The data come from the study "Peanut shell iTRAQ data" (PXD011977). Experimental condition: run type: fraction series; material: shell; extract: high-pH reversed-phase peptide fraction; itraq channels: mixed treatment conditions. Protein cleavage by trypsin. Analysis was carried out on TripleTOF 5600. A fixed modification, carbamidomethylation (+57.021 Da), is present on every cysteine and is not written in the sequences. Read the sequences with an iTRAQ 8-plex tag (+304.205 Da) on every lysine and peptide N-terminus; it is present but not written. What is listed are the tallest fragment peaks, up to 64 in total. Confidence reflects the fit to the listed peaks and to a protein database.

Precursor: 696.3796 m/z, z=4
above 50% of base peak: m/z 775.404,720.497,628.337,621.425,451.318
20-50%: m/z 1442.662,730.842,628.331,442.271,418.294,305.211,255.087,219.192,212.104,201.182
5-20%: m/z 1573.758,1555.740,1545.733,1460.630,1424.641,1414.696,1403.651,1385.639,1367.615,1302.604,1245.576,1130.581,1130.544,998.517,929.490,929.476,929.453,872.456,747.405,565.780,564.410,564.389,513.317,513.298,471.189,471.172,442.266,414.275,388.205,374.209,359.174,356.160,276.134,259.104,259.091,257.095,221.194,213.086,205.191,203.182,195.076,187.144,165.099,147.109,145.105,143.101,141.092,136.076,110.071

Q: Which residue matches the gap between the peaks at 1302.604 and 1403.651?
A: Between the peaks lies a gap of 101.047, matching threonine (T), for which the residue mass is 101.048.

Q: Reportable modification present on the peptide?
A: Yes (deamidation on N9).

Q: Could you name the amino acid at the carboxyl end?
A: Lysine [K].

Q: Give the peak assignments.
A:
mz,ion
110.071,imm H
259.104,internal-GSN
276.134,internal-FQ
305.211,whole tag
388.205,b4 2+
414.275,a1
442.266,internal-QTIV
442.271,b1
451.318,y1
564.410,y2
565.780,b8 2+
621.425,y3
628.337,b3
720.497,y4
730.842,b12 2+
747.405,a4
775.404,b4
872.456,b5
929.476,b6
1130.544,b8
1245.576,b9
1302.604,b10
1385.639,b11-H2O
1403.651,b11
1442.662,b12-H2O
1555.740,b13-H2O
1573.758,b13

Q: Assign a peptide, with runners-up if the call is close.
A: HADFPGSNN(+0.98)GTGLFQTIVGLK - 98%

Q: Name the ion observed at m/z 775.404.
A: m/z 775.404 is labelled b4, which refers to the first 4 residues (HADF), charge 1+.

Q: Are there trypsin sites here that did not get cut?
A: None were missed.